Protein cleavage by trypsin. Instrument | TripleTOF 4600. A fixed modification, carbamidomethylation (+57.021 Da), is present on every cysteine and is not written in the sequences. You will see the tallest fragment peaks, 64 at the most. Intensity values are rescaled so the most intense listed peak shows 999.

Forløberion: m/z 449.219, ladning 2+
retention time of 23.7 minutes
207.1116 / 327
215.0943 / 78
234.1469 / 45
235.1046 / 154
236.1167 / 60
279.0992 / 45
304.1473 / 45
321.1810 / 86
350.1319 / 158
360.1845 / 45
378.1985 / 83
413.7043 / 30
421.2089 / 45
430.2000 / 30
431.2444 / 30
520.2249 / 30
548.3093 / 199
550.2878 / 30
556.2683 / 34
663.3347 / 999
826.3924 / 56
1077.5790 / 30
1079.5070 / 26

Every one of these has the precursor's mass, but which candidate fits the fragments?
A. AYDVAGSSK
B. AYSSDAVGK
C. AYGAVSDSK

The peptide is AYDVAGSSK (A). Match counts for b and y ions: 9 for A, 4 for B and 5 for C.

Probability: 99%
Peak labels:
m/z 207.11: a2
m/z 234.15: y2
m/z 235.10: b2
m/z 279.10: internal-YD
m/z 304.15: y3-NH3
m/z 321.18: y3
m/z 350.13: b3
m/z 360.18: y4-H2O
m/z 378.20: y4
m/z 413.70: y8++
m/z 548.31: y6
m/z 663.33: y7
m/z 826.39: y8